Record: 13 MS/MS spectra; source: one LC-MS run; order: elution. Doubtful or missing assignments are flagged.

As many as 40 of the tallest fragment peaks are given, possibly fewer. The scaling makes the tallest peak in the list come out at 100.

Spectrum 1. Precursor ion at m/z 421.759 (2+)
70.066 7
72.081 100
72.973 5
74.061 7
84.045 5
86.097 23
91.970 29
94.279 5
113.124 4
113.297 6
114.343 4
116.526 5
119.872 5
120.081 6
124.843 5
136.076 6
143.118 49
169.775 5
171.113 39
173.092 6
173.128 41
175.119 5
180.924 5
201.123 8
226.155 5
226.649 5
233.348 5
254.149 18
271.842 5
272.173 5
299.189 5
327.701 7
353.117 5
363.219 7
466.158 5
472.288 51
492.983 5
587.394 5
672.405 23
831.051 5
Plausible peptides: unidentified
Precursor neutral mass: 841.503 Da

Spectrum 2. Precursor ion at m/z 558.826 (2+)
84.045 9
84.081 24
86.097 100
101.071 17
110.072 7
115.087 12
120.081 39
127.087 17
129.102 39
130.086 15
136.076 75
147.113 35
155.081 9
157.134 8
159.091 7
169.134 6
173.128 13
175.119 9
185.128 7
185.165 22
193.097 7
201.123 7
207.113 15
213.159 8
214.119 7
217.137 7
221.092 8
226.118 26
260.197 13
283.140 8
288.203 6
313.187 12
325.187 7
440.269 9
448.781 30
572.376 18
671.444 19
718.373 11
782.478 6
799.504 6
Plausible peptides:
  YGPQVQALLK: 95%
Modifications: none; Calculated monoisotopic mass: 1115.6339 Da; Precursor neutral mass: 1115.637 Da; Order not shown by the fragments: Y1-G2, Q6-L8
Ion assignments: imm(L/I) (86.097), imm(Y) (136.076), y1-H2O (129.102), y1 (147.113), y8++ (448.781), internal PQ (226.118), imm(K-NH3) (84.081), y6 (671.444), y5 (572.376), internal GP-CO (127.087), imm(Q) (101.071), y1-NH3 (130.086), y2 (260.197), internal QAL (313.187), imm(Q-NH3) (84.045), internal GP (155.081), y8-NH3++ (440.269), internal AL-CO (157.134), b2 (221.092), internal GPQ (283.140), a2 (193.097), internal AL (185.128), internal PQV (325.187), y7 (799.504), y7-NH3 (782.478)

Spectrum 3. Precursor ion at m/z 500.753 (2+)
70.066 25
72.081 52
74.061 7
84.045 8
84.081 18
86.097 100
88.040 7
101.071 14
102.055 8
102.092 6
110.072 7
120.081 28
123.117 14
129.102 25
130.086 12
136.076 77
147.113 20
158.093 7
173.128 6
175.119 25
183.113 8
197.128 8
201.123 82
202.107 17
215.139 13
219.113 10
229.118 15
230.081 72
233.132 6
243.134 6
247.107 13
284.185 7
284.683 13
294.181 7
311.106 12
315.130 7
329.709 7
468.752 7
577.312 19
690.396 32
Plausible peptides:
  YM[Oxidation]LSAIMR: 90%
Modifications: oxidation on M2; Calculated monoisotopic mass: 999.4882 Da; Precursor neutral mass: 999.491 Da; Order not shown by the fragments: Y1-M2, S4-M7
Ion assignments: imm(L/I) (86.097), imm(Y) (136.076), y6 (690.396), y1 (175.119), y5 (577.312), b2-CH4SO (247.107), b2 (311.106), y1-NH3 (158.093), p-CH4SO++ (468.752)

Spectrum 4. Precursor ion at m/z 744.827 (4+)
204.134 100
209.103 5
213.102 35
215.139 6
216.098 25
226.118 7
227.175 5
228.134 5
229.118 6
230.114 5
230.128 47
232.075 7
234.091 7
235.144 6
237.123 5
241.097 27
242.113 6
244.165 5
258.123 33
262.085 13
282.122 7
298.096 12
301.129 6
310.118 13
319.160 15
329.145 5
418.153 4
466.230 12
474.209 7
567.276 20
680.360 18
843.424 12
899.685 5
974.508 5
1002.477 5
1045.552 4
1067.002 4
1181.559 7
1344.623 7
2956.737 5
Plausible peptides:
  WAC[Carbamidomethyl]TQSVC[Carbamidomethyl]HGTC[Carbamidomethyl]AIYGSGHYITFDGK: 90%
Modifications: carbamidomethylation on C3, carbamidomethylation on C8 and carbamidomethylation on C12; Calculated monoisotopic mass: 2975.2789 Da; Precursor neutral mass: 2975.279 Da; Order not shown by the fragments: W1-A2, T4-I14, G16-H19, G25-K26
Ion assignments: y2 (204.134), a2 (230.128), b2 (258.123), internal QS (216.098), y5 (567.276), y6 (680.360), y3 (319.160), internal C[Carbamidomethyl]T (262.085), internal C[Carbamidomethyl]H (298.096), y4 (466.230), y7 (843.424), y12 (1344.623), internal AC[Carbamidomethyl] (232.075), internal SGH (282.122), y11 (1181.559), internal C[Carbamidomethyl]T-CO (234.091), internal IT (215.139), internal HY (301.129), internal TQ (230.114), b3 (418.153)

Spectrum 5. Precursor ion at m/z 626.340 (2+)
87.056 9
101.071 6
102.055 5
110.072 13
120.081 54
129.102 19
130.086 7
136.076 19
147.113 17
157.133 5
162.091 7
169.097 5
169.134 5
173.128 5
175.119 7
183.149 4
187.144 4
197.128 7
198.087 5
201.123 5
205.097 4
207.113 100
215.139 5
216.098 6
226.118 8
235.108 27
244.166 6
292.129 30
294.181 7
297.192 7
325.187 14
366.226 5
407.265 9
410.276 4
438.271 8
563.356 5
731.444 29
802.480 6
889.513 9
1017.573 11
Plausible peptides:
  AYGAEVRLTSGK: 65%
  none of these: 35%
Precursor neutral mass: 1250.665 Da
Ion assignments: a2 (207.113), b3 (292.129), b2 (235.108), y1-H2O (129.102), imm(Y) (136.076), y1 (147.113), y10 (1017.573), y8 (889.513), y1-NH3 (130.086), internal LT-H2O (197.128), internal LT (215.139), imm(E) (102.055), internal LT-CO (187.144)

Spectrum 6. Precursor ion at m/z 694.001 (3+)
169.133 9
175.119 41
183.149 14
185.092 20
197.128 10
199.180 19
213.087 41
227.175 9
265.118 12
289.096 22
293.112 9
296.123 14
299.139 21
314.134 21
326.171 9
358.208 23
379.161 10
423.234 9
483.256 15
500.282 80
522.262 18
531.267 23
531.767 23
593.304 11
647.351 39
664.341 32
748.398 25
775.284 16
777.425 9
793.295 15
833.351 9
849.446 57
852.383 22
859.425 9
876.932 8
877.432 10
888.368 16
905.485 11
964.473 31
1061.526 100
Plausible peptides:
  GTC[Carbamidomethyl]QC[Carbamidomethyl]SVILPDTTFPVER: 90%
Modifications: carbamidomethylation on C3 and carbamidomethylation on C5; Calculated monoisotopic mass: 2078.9765 Da; Precursor neutral mass: 2078.981 Da; Order not shown by the fragments: G1-V7, P15-E17
Ion assignments: y9 (1061.526), y4 (500.282), y7 (849.446), internal PD (213.087), y1 (175.119), y5 (647.351), y8 (964.473), y6 (748.398), y9++ isotope (531.767), y9++ (531.267), internal C[Carbamidomethyl]Q (289.096), internal PDT (314.134), internal PD-CO (185.092), internal IL-CO (199.180), y9-H2O++ (522.262), b7-H2O (775.284), b8-H2O (888.368), b7 (793.295), y4-NH3 (483.256), internal PDT-H2O (296.123), internal PV (197.128), internal IL (227.175), internal LPD (326.171), internal PV-CO (169.133)

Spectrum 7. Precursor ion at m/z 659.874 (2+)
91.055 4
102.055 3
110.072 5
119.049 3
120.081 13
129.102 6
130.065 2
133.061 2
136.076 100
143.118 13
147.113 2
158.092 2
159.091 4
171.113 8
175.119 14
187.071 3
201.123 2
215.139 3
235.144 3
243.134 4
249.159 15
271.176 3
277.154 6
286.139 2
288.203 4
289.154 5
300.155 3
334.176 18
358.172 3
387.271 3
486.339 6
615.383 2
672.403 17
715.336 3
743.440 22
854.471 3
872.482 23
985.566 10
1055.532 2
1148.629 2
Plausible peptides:
  GLYLEAGEVVLR: 99%
Modifications: none; Calculated monoisotopic mass: 1317.7293 Da; Precursor neutral mass: 1317.733 Da; Order not shown by the fragments: G1-L2
Ion assignments: imm(Y) (136.076), y8 (872.482), y7 (743.440), b3 (334.176), y6 (672.403), internal LY-CO (249.159), y1 (175.119), a2 (143.118), y9 (985.566), b2 (171.113), internal LY (277.154), y4 (486.339), y2 (288.203), internal LE (243.134), imm(E) (102.055), internal GE (187.071), internal LE-CO (215.139), y8-H2O (854.471), y3 (387.271), y2-NH3 (271.176), y1-NH3 (158.092), y10 (1148.629), y5 (615.383), internal GEV (286.139)

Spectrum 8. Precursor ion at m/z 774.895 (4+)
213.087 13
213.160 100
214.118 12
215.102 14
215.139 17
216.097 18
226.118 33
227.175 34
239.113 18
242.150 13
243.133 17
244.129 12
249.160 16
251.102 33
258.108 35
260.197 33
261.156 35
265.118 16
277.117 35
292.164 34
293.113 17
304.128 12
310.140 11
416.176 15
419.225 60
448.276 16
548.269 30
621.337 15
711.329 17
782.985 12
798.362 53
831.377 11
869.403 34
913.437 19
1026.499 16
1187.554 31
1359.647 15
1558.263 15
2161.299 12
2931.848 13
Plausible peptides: unassigned
Precursor neutral mass: 3095.551 Da

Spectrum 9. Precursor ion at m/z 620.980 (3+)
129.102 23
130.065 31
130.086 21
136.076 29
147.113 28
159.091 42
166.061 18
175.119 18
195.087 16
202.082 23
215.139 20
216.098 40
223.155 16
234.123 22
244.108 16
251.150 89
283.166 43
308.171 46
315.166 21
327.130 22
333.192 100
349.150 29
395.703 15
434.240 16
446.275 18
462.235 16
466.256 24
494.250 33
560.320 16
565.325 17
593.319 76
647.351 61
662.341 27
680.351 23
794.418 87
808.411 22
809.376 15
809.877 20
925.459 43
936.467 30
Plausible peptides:
  LHGWVSQQMFSNIWK: 99%
Modifications: none; Calculated monoisotopic mass: 1859.9141 Da; Precursor neutral mass: 1859.918 Da; Order not shown by the fragments: L1-H2
Ion assignments: y2 (333.192), b2 (251.150), y6 (794.418), b5 (593.319), y5 (647.351), b3 (308.171), y7 (925.459), imm(W) (159.091), internal SQ (216.098), b4 (494.250), b8 (936.467), internal FSN (349.150), y1 (147.113), b6-H2O (662.341), a4 (466.256), y1-H2O (129.102), internal SN (202.082), b6 (680.351), b7 (808.411), internal VSQ (315.166), y1-NH3 (130.086), y3 (446.275), a5 (565.325), internal GW (244.108), internal HG (195.087), internal FSNI (462.235), a2 (223.155), y4 (560.320), b7-H2O++ (395.703)

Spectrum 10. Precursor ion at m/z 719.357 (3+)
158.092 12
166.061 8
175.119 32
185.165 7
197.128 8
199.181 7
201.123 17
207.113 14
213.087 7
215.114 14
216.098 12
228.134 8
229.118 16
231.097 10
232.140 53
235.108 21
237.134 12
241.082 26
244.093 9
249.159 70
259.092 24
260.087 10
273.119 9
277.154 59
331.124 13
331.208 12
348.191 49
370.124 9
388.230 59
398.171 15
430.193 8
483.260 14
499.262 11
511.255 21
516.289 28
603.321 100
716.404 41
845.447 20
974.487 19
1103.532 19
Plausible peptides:
  IYAYISDGAVEEEISQGVGR: 99%
Modifications: none; Calculated monoisotopic mass: 2155.0433 Da; Precursor neutral mass: 2155.049 Da; Order not shown by the fragments: I1-Y2, I5-V10
Ion assignments: y6 (603.321), a2 (249.159), b2 (277.154), y4 (388.230), y2 (232.140), b3 (348.191), y7 (716.404), y1 (175.119), y5 (516.289), internal EE-H2O (241.082), internal EE (259.092), internal YA (235.108), b4 (511.255), y8 (845.447), y9 (974.487), y10 (1103.532), internal IS (201.123), internal VE (229.118), internal YAY (398.171), y2-NH3 (215.114), internal YA-CO (207.113), a4 (483.260), internal SDGA (331.124), internal SQ (216.098), y3 (331.208), y1-NH3 (158.092), y5-NH3 (499.262), internal EE-CO (231.097), internal SDG (260.087), internal DGA (244.093), internal SQG (273.119), internal GAV (228.134)

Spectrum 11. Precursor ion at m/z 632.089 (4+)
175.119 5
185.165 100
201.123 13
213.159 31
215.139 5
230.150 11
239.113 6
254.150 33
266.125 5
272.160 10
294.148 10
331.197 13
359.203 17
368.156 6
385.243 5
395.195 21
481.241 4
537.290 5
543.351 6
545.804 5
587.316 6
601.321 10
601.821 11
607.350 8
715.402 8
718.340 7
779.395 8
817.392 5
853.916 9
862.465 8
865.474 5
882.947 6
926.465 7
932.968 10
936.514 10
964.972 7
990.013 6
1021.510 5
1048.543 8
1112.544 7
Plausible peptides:
  LVATVITHELAHQWFGDLVTM[Oxidation]K: 90%
Modifications: oxidation on M21; Calculated monoisotopic mass: 2524.3148 Da; Precursor neutral mass: 2524.327 Da; Order not shown by the fragments: L1-V2, A3-T4, T7-Q13, G16-D17, L18-V19, M21-K22
Ion assignments: a2 (185.165), internal VAT-H2O (254.150), b2 (213.159), y3 (395.195), internal TV (201.123), y3-CH4SO (331.197), y2-CH4SO (230.150), y2 (294.148), internal VAT (272.160), y16-CH4SO++ (932.968), y7 (779.395), y7-CH4SO (715.402), y9-CH4SO (1048.543), y8-CH4SO (862.465), y5 (607.350), y8 (926.465), y16++ (964.972), y9 (1112.544), internal THE (368.156), y5-CH4SO (543.351), internal TH (239.113), internal IT (215.139), internal HQ (266.125), b4 (385.243), y17++ (1021.510), internal ITHE (481.241)

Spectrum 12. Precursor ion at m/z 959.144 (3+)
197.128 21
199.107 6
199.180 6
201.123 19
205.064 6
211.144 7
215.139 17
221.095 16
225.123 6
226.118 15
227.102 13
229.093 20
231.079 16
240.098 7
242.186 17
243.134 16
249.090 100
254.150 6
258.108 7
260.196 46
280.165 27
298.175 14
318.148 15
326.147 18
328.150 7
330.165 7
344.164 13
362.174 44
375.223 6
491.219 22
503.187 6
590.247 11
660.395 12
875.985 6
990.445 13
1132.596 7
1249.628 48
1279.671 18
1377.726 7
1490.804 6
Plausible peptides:
  M[Oxidation]TLEQGGNYDFILKPETFDATLDLK: 90%
Modifications: oxidation on M1; Calculated monoisotopic mass: 2874.3997 Da; Precursor neutral mass: 2874.410 Da; Order not shown by the fragments: M1-T2, Q5-D10, F11-I12, P15-D19, A20-L22, L24-K25
Ion assignments: b2 (249.090), y11 (1249.628), y2 (260.196), b3 (362.174), b4 (491.219), internal TL-H2O (197.128), internal GGN (229.093), internal TL (215.139), y2-H2O (242.186), b2-H2O (231.079), internal LE (243.134), a2 (221.095), b3-CH4SO (298.175), internal PE (227.102), b3-H2O (344.164), y6 (660.395), internal PETFD (590.247), internal EQ (258.108), y12 (1377.726), internal PET (328.150), internal EQ-H2O (240.098), internal TLD (330.165), internal LE-H2O (225.123), internal PE-CO (199.107), y13 (1490.804), y3 (375.223), y15++ (875.985)

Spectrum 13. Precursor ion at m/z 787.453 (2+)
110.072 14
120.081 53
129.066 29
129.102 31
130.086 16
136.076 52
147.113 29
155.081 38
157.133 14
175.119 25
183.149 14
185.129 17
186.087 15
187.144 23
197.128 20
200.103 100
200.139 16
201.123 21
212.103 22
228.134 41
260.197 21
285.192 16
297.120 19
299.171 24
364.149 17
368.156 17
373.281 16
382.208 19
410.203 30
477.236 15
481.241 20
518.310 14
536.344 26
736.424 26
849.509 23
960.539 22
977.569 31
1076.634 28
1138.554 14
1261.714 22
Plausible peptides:
  GAALNAVQIAEYLIK: 99%
Modifications: none; Calculated monoisotopic mass: 1572.8875 Da; Precursor neutral mass: 1572.891 Da; Order not shown by the fragments: G1-A2, N5-A6, A10-E11
Ion assignments: b3 (200.103), imm(Y) (136.076), internal LN (228.134), y1-H2O (129.102), y8 (977.569), b5-NH3 (410.203), y1 (147.113), b2 (129.066), y9 (1076.634), y4 (536.344), y6 (736.424), internal ALN (299.171), y7 (849.509), y8-NH3 (960.539), y11 (1261.714), y2 (260.197), b6-NH3 (481.241), internal AEY (364.149), internal AL (185.129), y1-NH3 (130.086), internal LN-CO (200.139), y3 (373.281), internal NA (186.087), internal IAEY (477.236), internal AL-CO (157.133)

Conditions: Cleavage enzyme: trypsin. The instrument was Q Exactive, and the fragmentation method was HCD.